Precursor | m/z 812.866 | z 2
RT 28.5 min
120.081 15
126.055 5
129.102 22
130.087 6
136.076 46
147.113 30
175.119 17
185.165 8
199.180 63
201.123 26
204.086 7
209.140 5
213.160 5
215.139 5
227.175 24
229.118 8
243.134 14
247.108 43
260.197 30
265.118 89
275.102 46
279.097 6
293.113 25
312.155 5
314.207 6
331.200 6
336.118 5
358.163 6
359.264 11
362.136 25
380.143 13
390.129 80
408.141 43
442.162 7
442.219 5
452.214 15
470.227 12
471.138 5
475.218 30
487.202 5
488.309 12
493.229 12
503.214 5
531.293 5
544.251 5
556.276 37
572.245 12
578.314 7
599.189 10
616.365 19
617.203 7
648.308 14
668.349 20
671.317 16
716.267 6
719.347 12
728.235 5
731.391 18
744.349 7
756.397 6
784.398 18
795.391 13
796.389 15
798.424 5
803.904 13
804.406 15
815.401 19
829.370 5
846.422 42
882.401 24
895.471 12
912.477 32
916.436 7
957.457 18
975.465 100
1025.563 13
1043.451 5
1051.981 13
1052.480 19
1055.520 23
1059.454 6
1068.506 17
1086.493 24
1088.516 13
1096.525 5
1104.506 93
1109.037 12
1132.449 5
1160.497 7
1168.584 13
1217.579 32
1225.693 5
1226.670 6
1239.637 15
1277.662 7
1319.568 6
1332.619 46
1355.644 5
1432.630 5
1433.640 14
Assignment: EYDLEEDDQEVLK (confidence 99%)
Modifications: none | Calculated mass: 1623.7152 Da | Explained intensity: 52% | Bonds covered: 11 of 12 | Source protein: Origin recognition complex subunit 2 (ORC2, Q13416) | Species: Homo sapiens | Neutral mass: 1623.717 Da
Peak assignments: 975.465 y8+; 1104.506 y9+; 265.118 a2+; 390.129 b3-H2O+; 136.076 immonium Y; 275.102 b2-H2O+; 1332.619 y11+; 408.141 b3+; 846.422 y7+; 1217.579 y10+; 147.113 y1+; 260.197 y2+; 201.123 DL-CO internal; 293.113 b2+; 1086.493 y9-H2O+; 129.102 y1-H2O+; 616.365 y5+; 957.457 y8-H2O+; 731.391 y6+; 243.134 LE internal; 380.143 a3+; 488.309 y4+; 359.264 y3+; 185.165 VL-CO internal; 229.118 DL internal; 358.163 DLE internal; 130.087 y1-NH3+; 279.097 YD internal; 503.214 b4-H2O+; 487.202 DLEE internal; 215.139 LE-CO internal; 544.251 y9-NH3++; 213.160 VL internal

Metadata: Sample from Homo sapiens. Conditions of this sample: run type: fraction series; strain: Hep3B; material: cells; health: hepatocellular carcinoma; method: Q Exactive, data-dependent LC-MS/MS; fraction: fraction 8. Fragmentation by HCD.